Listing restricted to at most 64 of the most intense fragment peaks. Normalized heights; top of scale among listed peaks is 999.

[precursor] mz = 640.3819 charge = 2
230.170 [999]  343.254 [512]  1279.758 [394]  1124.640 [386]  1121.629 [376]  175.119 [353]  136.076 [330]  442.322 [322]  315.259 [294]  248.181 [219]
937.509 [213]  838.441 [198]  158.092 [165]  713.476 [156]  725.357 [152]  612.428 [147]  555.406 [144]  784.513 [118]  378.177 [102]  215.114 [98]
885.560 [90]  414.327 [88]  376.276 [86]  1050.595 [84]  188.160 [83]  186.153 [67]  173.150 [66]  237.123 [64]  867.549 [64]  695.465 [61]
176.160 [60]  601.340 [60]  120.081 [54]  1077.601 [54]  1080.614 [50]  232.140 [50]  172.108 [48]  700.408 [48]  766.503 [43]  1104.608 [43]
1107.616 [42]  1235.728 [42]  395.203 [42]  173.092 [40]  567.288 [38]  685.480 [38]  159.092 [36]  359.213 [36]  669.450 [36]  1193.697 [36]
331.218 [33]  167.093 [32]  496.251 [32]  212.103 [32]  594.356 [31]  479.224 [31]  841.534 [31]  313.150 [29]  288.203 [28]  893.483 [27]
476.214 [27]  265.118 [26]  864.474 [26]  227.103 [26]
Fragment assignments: 136.076 [immonium Y], 158.092 [y1-NH3], 173.092 [internal TA], 175.119 [y1], 215.114 [y2-NH3], 230.170 [intact tag], 232.140 [y2], 237.123 [internal TY-CO], 265.118 [internal TY], 315.259 [a1], 343.254 [b1], 378.177 [y3-NH3], 395.203 [y3], 414.327 [a2], 442.322 [b2], 479.224 [y4-NH3], 496.251 [y4], 555.406 [b3], 567.288 [y5], 612.428 [b4], 685.480 [a5], 695.465 [b5-H2O], 713.476 [b5], 725.357 [y7], 766.503 [b6-H2O], 784.513 [b6], 838.441 [y8], 867.549 [b7-H2O], 885.560 [b7], 937.509 [y9], 1279.758 [prec]
Top candidate: (tmt)-LVLGTATYGR
Confidence: 99%
Runners-up: -
Formula: C55[13C]4H99N14[15N]O16 | Precursor error: -0.5 ppm | Bonds covered: 9 of 9 | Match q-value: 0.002 | Measured neutral mass: 1278.749 Da

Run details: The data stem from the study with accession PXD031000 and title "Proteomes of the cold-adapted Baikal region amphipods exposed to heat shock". Sample details: organism: Eulimnogammarus cyaneus; material: whole body; mixed conditions: heat shock (24.6 °C, 24 h), control 6 °C before and after exposition, pooled reference. Proteins were digested with trypsin. Recorded on Q Exactive. These are deconvoluted peaks, so an ion of higher charge, the precursor included, can appear at its 1+ m/z.